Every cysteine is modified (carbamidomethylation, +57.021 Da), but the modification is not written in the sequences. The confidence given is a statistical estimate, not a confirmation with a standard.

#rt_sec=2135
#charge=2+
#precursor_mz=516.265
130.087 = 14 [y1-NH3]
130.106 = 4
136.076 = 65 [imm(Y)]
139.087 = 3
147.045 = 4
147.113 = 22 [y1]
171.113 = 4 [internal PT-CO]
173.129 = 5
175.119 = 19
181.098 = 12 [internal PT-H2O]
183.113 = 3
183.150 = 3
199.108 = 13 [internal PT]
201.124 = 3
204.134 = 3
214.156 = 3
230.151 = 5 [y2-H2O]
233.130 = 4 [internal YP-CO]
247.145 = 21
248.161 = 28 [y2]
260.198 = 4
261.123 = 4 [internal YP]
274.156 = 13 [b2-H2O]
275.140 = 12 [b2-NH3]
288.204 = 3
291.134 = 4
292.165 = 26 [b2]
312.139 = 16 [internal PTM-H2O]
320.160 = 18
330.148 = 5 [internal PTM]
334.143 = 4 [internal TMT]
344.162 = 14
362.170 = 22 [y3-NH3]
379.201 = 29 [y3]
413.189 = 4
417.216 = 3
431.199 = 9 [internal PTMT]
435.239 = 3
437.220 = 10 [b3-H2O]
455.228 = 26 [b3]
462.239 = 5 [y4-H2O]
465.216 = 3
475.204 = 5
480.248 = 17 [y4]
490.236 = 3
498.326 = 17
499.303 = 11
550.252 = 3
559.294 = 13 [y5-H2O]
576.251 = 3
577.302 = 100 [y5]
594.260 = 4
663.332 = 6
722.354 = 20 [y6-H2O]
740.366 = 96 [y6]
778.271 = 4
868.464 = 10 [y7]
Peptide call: YKYPTMTK
Conf.: near certain, 99%
Cleavages seen: 7 of 7
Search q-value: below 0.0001
Residues whose order the peaks leave open: none

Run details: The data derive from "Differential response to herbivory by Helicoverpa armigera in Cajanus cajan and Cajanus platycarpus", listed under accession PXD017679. organism=Cajanus cajan. Recorded for this sample: material: leaf. Enzymatic digestion was performed using trypsin. Instrument for these spectra: Q Exactive HF.